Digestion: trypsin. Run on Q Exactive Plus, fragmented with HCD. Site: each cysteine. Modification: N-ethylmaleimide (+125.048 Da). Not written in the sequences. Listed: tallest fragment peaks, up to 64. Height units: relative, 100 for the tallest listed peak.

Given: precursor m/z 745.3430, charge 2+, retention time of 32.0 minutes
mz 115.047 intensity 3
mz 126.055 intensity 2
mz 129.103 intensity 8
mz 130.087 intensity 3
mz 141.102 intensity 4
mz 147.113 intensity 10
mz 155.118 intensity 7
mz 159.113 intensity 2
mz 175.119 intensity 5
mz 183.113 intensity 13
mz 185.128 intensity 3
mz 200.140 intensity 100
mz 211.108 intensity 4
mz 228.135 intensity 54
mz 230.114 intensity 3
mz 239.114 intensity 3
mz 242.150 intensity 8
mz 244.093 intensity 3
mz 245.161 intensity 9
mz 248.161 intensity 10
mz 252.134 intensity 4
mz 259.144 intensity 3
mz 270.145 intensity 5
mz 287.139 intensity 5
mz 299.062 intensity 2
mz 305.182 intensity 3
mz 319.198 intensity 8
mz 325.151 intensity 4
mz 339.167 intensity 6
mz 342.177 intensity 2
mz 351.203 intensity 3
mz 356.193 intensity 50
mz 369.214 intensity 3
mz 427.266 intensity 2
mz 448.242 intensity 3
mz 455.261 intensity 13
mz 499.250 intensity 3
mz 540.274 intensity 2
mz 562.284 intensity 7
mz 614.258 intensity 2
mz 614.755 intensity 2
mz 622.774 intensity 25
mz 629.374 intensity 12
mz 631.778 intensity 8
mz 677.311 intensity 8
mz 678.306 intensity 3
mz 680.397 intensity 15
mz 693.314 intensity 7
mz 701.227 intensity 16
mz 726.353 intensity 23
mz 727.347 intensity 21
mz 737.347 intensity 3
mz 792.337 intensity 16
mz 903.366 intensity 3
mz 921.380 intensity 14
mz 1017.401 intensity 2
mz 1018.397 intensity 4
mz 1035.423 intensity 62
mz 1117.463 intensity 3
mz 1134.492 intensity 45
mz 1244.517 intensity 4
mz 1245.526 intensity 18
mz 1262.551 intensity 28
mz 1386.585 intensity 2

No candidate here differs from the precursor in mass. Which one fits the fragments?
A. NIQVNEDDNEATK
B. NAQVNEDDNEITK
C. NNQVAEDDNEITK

A.

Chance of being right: 0.99
Peak assignments: 147.11 = y1, 248.16 = y2, 319.20 = y3, 448.24 = y4, 562.28 = y5, 677.31 = y6, 792.34 = y7, 921.38 = y8, 1035.42 = y9, 1134.49 = y10, 1262.55 = y11, 631.78 = y11++, 228.14 = b2, 356.19 = b3, 455.26 = b4, 129.10 = y1-H2O, 130.09 = y1-NH3, 903.37 = y8-H2O, 1018.40 = y9-NH3, 1117.46 = y10-NH3, 1245.53 = y11-NH3, 622.77 = y11-H2O++, 211.11 = b2-NH3, 339.17 = b3-NH3, 200.14 = a2, 427.27 = a4, 242.15 = int IQ, 244.09 = int NE, 342.18 = int QVN